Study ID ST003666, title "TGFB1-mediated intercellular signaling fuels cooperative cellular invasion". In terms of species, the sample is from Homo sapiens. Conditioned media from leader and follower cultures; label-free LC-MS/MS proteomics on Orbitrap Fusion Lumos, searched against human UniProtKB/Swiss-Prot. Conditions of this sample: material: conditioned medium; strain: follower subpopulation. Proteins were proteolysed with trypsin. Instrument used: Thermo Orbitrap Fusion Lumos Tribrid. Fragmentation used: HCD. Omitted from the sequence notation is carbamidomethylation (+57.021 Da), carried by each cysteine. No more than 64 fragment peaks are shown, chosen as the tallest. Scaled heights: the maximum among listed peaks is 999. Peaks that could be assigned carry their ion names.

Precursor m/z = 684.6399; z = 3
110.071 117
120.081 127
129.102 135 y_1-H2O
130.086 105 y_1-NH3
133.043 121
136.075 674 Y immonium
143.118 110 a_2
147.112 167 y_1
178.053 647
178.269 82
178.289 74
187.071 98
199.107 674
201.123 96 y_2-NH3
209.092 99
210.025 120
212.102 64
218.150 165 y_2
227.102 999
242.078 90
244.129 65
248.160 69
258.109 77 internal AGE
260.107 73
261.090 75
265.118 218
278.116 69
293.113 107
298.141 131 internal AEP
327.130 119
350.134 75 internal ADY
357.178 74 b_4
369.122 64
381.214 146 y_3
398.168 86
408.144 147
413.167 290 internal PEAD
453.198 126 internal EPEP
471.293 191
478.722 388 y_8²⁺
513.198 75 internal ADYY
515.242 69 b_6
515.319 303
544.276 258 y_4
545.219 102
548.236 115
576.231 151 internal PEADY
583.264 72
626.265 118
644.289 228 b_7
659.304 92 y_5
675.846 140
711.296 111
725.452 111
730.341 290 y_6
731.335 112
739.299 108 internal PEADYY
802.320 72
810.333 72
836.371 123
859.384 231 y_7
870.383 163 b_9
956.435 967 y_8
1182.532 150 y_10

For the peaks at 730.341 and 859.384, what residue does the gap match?
The match is glutamate (E): gap 129.043, residue mass 129.043.

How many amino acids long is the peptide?
19 amino acid residues.

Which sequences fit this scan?
VAGESAEPEPEPEADYYAK, probability 0.99

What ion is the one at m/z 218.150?
It is y_2 at m/z 218.150: the last 2 residues (AK), charge 1+.